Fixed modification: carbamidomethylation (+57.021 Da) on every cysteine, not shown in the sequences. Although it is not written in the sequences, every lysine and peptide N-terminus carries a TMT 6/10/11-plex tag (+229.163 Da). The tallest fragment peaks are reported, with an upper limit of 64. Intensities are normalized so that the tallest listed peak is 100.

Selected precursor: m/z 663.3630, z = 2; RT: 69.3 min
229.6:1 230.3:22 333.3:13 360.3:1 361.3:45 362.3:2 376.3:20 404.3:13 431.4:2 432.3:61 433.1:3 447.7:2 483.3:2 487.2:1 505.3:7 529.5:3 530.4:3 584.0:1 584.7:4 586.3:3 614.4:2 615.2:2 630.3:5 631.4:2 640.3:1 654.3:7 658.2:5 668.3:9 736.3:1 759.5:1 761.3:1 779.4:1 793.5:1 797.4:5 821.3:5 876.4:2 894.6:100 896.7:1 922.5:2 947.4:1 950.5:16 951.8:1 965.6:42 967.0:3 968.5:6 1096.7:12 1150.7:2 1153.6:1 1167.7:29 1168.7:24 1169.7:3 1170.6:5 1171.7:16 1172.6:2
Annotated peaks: y1 +K 376.3 | y2 +E 505.3 | y4 +YE 797.4 | y5 +P 894.6 | y6 +A 965.6 | b1 +M 361.3 | b2 +A 432.3 | b3 +P 529.5 | b5 +YE 821.3 | b6 +E 950.5 | a1 333.3 | a2 404.3 | a6 922.5 | precursor-H2O 2+ 654.3 | b1 iso1 362.3 | b2 iso1 433.1
Proposed peptide: MAPYEEK
Reliability: 0.75
Other possibilities: MAPEYEK (0.20)
The peaks leave doubt about the order of one residue pair.

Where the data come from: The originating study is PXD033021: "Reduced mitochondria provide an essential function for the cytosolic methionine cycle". Source organism: Paratrimastix pyriformis. Sample details: material: cells; tmt channels: differential centrifugation subcellular fractions (LOPIT). The protease here was trypsin. Tandem mass spectra were obtained on Orbitrap Fusion by means of CID fragmentation. Fragments were measured at unit resolution, so match them within 0.5 m/z.